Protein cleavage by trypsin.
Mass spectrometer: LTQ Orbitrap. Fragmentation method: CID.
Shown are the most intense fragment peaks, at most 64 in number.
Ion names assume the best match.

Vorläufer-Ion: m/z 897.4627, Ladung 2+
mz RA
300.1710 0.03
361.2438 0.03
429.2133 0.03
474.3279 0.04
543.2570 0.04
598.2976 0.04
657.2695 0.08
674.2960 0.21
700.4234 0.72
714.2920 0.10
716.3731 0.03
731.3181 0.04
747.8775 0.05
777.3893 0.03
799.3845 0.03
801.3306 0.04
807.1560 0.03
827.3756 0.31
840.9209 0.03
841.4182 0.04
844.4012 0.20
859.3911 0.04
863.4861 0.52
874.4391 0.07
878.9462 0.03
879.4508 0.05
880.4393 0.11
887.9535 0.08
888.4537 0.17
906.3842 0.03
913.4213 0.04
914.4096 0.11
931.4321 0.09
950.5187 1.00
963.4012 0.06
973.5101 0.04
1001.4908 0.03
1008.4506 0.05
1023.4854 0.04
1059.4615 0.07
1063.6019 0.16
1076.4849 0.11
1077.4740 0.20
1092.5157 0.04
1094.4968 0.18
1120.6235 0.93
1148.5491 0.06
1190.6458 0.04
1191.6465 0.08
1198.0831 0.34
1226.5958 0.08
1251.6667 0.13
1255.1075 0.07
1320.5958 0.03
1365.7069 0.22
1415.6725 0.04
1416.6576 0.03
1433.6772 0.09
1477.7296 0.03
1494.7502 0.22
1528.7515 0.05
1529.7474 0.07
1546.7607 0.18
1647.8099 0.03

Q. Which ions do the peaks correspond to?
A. 300.1710 -> b2, 361.2438 -> y3, 429.2133 -> b3, 474.3279 -> y4, 543.2570 -> b4, 657.2695 -> b5-NH3, 674.2960 -> b5, 700.4234 -> y6, 714.2920 -> b6-NH3, 731.3181 -> b6, 747.8775 -> y13²⁺, 827.3756 -> b7-NH3, 840.9209 -> y14²⁺, 841.4182 -> y14²⁺ isotope, 844.4012 -> b7, 863.4861 -> y7, 888.4537 -> p-H2O²⁺, 913.4213 -> b8-H2O, 914.4096 -> b8-NH3, 931.4321 -> b8, 950.5187 -> y8, 1063.6019 -> y9, 1076.4849 -> b9-H2O, 1077.4740 -> b9-NH3, 1094.4968 -> b9, 1120.6235 -> y10, 1251.6667 -> y11, 1320.5958 -> b11, 1365.7069 -> y12, 1415.6725 -> b12-H2O, 1416.6576 -> b12-NH3, 1433.6772 -> b12, 1477.7296 -> y13-NH3, 1494.7502 -> y13, 1528.7515 -> b13-H2O, 1529.7474 -> b13-H2O isotope, 1546.7607 -> b13, 1647.8099 -> b14

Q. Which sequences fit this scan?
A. LWENMGLSYPELITK
Confidence: 99%

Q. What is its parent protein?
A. D-alanine--D-alanine ligase (ddl, P63891), residues 322 to 336.

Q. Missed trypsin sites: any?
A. There are none.

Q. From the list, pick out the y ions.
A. y3, y4, y6, y7, y8, y9, y10, y11, y12, y13 and y14.